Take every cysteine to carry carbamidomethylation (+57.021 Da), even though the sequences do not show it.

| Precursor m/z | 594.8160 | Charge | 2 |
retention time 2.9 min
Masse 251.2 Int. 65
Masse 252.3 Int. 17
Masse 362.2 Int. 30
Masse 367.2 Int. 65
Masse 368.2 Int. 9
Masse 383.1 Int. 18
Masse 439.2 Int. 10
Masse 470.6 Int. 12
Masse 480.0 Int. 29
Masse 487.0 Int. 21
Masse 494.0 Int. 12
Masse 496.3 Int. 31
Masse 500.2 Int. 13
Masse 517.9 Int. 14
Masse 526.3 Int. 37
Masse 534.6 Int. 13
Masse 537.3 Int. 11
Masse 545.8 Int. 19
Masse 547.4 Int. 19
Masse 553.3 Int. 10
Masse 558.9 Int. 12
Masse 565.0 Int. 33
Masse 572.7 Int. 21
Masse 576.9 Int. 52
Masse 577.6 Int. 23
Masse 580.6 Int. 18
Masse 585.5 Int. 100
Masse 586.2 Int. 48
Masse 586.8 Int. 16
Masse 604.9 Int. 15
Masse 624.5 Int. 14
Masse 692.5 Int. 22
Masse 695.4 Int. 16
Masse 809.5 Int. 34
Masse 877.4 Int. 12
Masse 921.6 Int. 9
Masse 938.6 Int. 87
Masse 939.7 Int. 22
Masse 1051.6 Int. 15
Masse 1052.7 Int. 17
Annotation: 251.2 (b(2)) | 362.2 (b(3)-H2O) | 439.2 (b(8)++) | 496.3 (y(4)) | 526.3 (y(9)++) | 585.5 (prec-H2O++) | 695.4 (y(6)) | 809.5 (y(7)) | 877.4 (b(8)) | 938.6 (y(8)) | 939.7 (y(8) iso1) | 1051.6 (y(9))
Peptide: HLENAQLAHR
Match confidence: confident
Also possible: none
Mods: none | Monoisotopic mass: 1187.6160 Da | Mass error: +1.3 ppm | Bond coverage: 6 of 9 | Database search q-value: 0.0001 | Measured neutral mass: 1187.617 Da

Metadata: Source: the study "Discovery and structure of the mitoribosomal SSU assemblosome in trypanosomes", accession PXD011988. Sample: Trypanosoma brucei brucei TREU927. Experimental condition: strain: TREU927; material: affinity-purified mitoribosomal small subunit assembly intermediate. The sample was digested using trypsin. Tandem mass spectra were obtained on LTQ Orbitrap Elite. Fragments were measured at unit resolution, so match them within 0.5 m/z.